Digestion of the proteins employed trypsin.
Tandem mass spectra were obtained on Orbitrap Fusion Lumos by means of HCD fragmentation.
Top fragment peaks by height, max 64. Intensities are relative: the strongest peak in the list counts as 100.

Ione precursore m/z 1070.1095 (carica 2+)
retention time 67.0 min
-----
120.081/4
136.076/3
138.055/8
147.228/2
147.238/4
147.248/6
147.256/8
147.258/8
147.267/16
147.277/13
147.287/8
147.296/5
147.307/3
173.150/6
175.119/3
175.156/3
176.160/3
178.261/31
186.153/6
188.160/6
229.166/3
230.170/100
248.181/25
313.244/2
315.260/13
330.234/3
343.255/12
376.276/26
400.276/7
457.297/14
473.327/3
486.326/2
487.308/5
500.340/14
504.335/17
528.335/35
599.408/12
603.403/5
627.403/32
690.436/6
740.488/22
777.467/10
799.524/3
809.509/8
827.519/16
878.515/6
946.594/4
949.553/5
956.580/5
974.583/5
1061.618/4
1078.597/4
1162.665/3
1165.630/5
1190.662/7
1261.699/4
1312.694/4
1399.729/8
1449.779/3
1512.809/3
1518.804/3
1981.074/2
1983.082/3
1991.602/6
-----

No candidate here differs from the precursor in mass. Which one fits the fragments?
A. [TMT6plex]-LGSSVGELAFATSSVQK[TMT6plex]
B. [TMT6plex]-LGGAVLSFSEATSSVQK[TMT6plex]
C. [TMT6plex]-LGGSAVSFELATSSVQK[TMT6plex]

Option B.

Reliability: 0.99
Labelled peaks: 120.081: imm. F | 230.170: cleaved tag | 315.260: a1 | 343.255: b1 | 376.276: y1 | 400.276: b2 | 457.297: b3 | 486.326: y2-H2O | 487.308: y2-NH3 | 500.340: a4 | 504.335: y2 | 528.335: b4 | 599.408: a5 | 603.403: y3 | 627.403: b5 | 690.436: y4 | 740.488: b6 | 777.467: y5 | 799.524: a7 | 809.509: b7-H2O | 827.519: b7 | 878.515: y6 | 946.594: a8 | 949.553: y7 | 956.580: b8-H2O | 974.583: b8 | 1061.618: b9 | 1078.597: y8 | 1162.665: a10 | 1165.630: y9 | 1190.662: b10 | 1261.699: b11 | 1312.694: y10 | 1399.729: y11 | 1449.779: b13 | 1512.809: y12 | 1518.804: b14-H2O